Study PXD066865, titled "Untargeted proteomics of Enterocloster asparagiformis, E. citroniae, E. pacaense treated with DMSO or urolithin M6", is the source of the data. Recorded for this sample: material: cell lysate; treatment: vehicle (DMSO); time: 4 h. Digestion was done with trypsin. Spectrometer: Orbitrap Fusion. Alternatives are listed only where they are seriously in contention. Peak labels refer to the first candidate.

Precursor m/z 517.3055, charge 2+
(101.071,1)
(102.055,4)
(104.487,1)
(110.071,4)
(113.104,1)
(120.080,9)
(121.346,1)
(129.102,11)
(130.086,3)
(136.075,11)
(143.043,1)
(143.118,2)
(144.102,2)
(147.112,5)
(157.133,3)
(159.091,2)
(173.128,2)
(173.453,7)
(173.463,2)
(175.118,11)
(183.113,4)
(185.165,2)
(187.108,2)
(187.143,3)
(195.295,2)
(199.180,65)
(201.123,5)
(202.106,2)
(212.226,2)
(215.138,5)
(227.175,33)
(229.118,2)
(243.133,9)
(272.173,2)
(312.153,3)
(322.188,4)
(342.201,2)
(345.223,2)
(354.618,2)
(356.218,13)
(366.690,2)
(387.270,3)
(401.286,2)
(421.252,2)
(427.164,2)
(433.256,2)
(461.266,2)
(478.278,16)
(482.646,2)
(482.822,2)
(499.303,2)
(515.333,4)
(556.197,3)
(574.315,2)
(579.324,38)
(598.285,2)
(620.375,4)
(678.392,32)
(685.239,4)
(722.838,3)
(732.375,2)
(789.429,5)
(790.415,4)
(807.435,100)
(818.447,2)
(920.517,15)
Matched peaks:
  175.118 y(1)
  322.188 y(2)
  421.252 y(3)
  478.278 y(4)
  579.324 y(5)
  678.392 y(6)
  807.435 y(7)
  920.517 y(8)
  227.175 b(2)
  356.218 b(3)
  789.429 y(7)-H2O
  790.415 y(7)-NH3
  199.180 a(2)
  173.128 int VT-CO
  183.113 int VT-H2O
  201.123 int VT
  215.138 int LE-CO
  229.118 int EV
  243.133 int LE
  342.201 int LEV
  102.055 immonium E
  120.080 immonium F
Proposed sequence: ILEVTGVFR
Confidence in the match: 99%
Modifications: none
Elemental formula: C48H80N12O13
Calculated monoisotopic mass: 1032.5968 Da
Error: -0.3 ppm
Backbone bonds with an ion: 8 of 8
From protein: Folate family ECF transporter S component (WMQ36_25200, A0ABV1DD10)
Position in protein: 171-179
Organism: Enterocloster hominis